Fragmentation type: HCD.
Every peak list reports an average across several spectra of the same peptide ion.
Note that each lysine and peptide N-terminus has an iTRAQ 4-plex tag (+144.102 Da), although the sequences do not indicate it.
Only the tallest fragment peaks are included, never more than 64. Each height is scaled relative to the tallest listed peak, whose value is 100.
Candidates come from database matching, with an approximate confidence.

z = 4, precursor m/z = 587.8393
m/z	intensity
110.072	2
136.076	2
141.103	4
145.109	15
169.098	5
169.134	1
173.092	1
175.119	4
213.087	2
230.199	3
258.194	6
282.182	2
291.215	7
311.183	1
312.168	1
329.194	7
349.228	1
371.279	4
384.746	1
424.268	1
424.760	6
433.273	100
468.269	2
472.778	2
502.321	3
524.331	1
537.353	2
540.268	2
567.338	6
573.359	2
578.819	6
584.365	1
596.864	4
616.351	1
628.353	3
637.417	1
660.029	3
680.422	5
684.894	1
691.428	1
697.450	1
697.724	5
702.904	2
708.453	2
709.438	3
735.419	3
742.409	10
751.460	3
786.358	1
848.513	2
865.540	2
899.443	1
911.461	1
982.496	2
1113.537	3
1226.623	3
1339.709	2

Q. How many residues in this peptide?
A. 20 residues.

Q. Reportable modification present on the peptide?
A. No modifications to list.

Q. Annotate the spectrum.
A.
| m/z | ion |
|---|---|
| 433.273 | y8(2+) |
| 145.109 | cleaved tag |
| 742.409 | b12(2+) |
| 329.194 | y3 |
| 567.338 | y5-NH3 |
| 578.819 | b9(2+) |
| 424.760 | y8-NH3(2+) |
| 258.194 | b1 |
| 169.098 | internal-PA |
| 680.422 | y6-NH3 |
| 697.724 | y19(3+) |
| 596.864 | y11(2+) |
| 175.119 | y1 |
| 371.279 | b2 |
| 141.103 | internal-PA-CO |
| 751.460 | y7-NH3 |
| 230.199 | a1 |
| 502.321 | b3 |
| 660.029 | y18(3+) |
| 628.353 | b10(2+) |
| 702.904 | y13(2+) |
| 865.540 | y8 |
| 573.359 | b4 |
| 848.513 | y8-NH3 |
| 537.353 | internal-PALVR |
| 282.182 | internal-PAL |
| 468.269 | y4-NH3 |
| 213.087 | internal-PD |
| 472.778 | b7(2+) |
| 540.268 | internal-PDVLD |
| 349.228 | y6(2+) |
| 312.168 | y3-NH3 |
| 384.746 | y7(2+) |
| 584.365 | y5 |
| 616.351 | y17(3+) |
| 697.450 | y6 |
| 173.092 | internal-AT |
| 311.183 | y3-H2O |
| 684.894 | b11(2+) |

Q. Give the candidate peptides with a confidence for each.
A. IIMATNRPDVLDPALVRPGR
Assignment confidence: confident, 99%